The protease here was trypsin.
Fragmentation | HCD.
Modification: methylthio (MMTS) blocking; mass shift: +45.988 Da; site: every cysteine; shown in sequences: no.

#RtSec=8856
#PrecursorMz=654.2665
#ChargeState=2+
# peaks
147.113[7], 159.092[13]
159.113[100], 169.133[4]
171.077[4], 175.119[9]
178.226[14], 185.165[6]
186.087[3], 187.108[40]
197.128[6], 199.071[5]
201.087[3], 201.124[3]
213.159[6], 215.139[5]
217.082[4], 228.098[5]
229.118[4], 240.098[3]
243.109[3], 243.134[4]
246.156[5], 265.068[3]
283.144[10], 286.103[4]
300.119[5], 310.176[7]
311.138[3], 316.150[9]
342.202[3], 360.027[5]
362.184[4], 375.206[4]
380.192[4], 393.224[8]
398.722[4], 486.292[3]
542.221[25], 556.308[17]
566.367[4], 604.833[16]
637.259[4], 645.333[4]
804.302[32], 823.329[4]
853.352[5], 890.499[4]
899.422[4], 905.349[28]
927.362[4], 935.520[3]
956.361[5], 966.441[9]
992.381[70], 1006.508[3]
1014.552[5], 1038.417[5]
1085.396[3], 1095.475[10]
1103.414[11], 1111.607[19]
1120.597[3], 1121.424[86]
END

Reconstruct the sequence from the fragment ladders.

A neutral mass of 1306.518 Da follows from the precursor at m/z 654.2665 with charge 2+.

Series: y; read from: C-terminus; start: water plus a proton (19.018):
y1 175.119: +156.101 = R
y2 246.156: +71.037 = A
y3 393.224: +147.068 = F
y4 542.221: +148.997 = C(+45.99)
y6 804.302: +262.081 = a gap consistent with C(+45.99) + L/I, or D + F, or D + M(+15.99), or M + M
y7 905.349: +101.047 = T
y8 992.381: +87.032 = S
y9 1121.424: +129.043 = E
Delta mass, final y ion to intact peptide (MH+): 186.10 = a gap consistent with S + V

b series, read from the N-terminus, beginning at a proton (1.007):
b2 187.108: +186.101 = a gap consistent with S + V
b3 316.150: +129.042 = E

That gives [gap 186.101]EST[gap 262.081]CFAR; these steps do not settle the rest.

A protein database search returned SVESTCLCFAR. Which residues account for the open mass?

186.101: SV, 186.100 by calculation
262.081: C[Methylthio]L, 262.081 by calculation
Calculated mass 1306.518 Da; observed 1306.518 Da.

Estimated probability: 0.99
Labelled peaks: 159.113 = a2, 175.119 = y1, 187.108 = b2, 199.071 = internal ES-H2O, 201.124 = internal VE-CO, 217.082 = internal ES, 229.118 = internal VE, 246.156 = y2, 316.150 = b3, 393.224 = y3, 542.221 = y4, 804.302 = y6, 905.349 = y7, 992.381 = y8, 1103.414 = y9-H2O, 1121.424 = y9
Likely co-fragmented peptide: VLELEECLGTR (2+), giving 213.159 = b2, 342.202 = b3, 853.352 = y7, 966.441 = y8, 1095.475 = y9